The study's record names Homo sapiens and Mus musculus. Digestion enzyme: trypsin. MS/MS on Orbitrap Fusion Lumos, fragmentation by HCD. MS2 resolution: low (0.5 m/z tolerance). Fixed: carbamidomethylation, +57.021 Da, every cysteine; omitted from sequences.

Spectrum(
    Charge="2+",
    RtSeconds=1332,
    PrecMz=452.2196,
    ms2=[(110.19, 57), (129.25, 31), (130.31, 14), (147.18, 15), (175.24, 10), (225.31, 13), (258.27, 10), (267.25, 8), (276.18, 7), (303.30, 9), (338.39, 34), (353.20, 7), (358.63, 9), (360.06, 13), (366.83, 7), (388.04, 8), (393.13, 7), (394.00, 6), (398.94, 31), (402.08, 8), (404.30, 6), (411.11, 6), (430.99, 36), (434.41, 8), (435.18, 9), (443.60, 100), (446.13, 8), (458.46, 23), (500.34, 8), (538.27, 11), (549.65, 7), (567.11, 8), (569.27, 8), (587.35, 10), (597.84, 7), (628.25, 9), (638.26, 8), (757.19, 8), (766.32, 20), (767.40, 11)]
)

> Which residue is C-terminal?
Lysine [K].

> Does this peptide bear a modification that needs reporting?
Modifications to report: none.

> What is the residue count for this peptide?
Number of residues: 7.

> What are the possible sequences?
HSQFQEK
Confidence in the match: almost certain, 99%

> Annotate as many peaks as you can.
129.25 → y1-H2O
147.18 → y1
225.31 → b2
267.25 → y4-H2O 2+
276.18 → y2
353.20 → b3
404.30 → y3
443.60 → precursor-H2O 2+
500.34 → b4
628.25 → b5
757.19 → b6
766.32 → y6
767.40 → y6 isotope

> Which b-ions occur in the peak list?
b2, b3, b4, b5 and b6.

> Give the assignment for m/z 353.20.
The ion at m/z 353.20 is b3, corresponding to the first 3 residues (HSQ), charge 1+.

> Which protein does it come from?
SEC23-interacting protein (Sec23ip, Q6NZC7, Mus musculus), residues 613 to 619.

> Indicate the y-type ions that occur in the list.
y1, y2, y3 and y6.